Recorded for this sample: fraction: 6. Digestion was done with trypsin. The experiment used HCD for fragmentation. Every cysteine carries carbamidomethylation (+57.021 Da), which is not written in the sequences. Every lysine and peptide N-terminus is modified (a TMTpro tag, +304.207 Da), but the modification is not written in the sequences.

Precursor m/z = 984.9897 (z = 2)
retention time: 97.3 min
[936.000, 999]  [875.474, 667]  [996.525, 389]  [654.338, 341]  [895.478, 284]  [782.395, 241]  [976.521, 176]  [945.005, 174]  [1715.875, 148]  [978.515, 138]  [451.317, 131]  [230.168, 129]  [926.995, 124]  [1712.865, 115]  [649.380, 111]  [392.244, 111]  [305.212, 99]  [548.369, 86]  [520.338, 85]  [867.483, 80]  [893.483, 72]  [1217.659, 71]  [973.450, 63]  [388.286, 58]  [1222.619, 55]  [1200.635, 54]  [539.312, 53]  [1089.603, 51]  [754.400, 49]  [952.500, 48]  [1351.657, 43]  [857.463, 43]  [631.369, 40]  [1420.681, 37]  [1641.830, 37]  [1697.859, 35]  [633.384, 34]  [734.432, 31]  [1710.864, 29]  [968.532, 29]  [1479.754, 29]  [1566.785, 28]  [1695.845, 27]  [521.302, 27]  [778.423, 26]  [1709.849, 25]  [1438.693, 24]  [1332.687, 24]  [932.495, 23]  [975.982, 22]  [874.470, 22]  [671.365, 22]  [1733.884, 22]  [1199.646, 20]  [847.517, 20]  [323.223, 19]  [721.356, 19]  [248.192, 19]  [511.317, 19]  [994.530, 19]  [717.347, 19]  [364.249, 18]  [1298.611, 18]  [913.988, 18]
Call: SFDQLTPEES(+79.97)K
Match confidence: 99%
Elemental formula: C71[13C]14H136N15[15N]4O31P; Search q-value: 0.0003; Order taken from the database: P7-E8
Explained peaks: 936.000 precursor-H3PO4^2+, 875.474 y_5-H3PO4, 996.525 b_6, 654.338 b_3, 895.478 b_5, 782.395 b_4, 976.521 y_6-H3PO4, 978.515 b_6-H2O, 451.317 y_1, 649.380 y_3-H3PO4, 392.244 b_1, 305.212 whole tag, 520.338 y_2-H3PO4, 867.483 a_5, 1217.659 y_8-H3PO4, 973.450 y_5, 1222.619 b_8, 539.312 b_2, 1089.603 y_7-H3PO4, 754.400 a_4, 1351.657 b_9, 1420.681 b_10-H3PO4, 968.532 a_6, 1479.754 y_10-H3PO4, 521.302 b_2-H2O, 778.423 y_4-H3PO4, 1332.687 y_9-H3PO4, 975.982 precursor-H2O^2+, 511.317 a_2, 364.249 a_1, 1298.611 y_8-NH3